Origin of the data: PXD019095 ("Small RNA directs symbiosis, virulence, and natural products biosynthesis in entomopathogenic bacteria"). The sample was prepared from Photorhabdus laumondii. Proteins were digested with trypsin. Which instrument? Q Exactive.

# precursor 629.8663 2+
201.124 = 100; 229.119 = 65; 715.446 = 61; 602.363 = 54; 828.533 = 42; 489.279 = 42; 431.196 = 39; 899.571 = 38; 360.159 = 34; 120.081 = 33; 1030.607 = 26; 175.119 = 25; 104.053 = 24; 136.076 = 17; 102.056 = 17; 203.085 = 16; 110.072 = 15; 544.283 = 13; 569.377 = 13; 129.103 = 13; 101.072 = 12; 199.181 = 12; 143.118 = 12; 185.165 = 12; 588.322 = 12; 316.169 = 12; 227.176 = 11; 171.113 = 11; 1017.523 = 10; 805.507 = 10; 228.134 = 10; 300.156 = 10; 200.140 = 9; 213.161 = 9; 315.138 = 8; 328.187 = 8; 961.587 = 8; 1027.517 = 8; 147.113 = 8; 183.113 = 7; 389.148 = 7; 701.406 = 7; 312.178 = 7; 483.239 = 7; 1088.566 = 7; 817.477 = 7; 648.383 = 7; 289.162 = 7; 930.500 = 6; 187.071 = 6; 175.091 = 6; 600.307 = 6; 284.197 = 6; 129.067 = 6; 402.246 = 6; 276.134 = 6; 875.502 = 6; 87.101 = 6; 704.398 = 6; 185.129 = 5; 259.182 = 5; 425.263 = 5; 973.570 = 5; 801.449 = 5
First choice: DIMALLLSLNR
Assignment confidence: 99%
Could also be: n/a
Error: +5.2 ppm
Bond coverage: 9 of 10
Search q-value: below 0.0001
Species: Photorhabdus laumondii
Observed mass: 1257.718 Da
Residues the ladder does not order: D1-I2
Ion assignments: 175.12 (y1); 289.16 (y2); 402.25 (y3); 489.28 (y4); 602.36 (y5); 715.45 (y6); 828.53 (y7); 899.57 (y8); 1030.61 (y9); 229.12 (b2); 360.16 (b3); 431.20 (b4); 544.28 (b5); 201.12 (a2); 175.09 (internal MA-CO); 185.13 (internal AL); 199.18 (internal LL-CO); 200.14 (internal LN-CO); 203.09 (internal MA); 227.18 (internal LL); 228.13 (internal LN); 316.17 (internal IMA); 104.05 (M immonium)
Further peaks fit a co-eluting peptide: C[Carbamidomethyl]DLIADGIIGAVEEVGVHVPVVVR/4 at m/z 629.84, with 389.15 (b3); 569.38 (y5); 805.51 (y7); 961.59 (y9)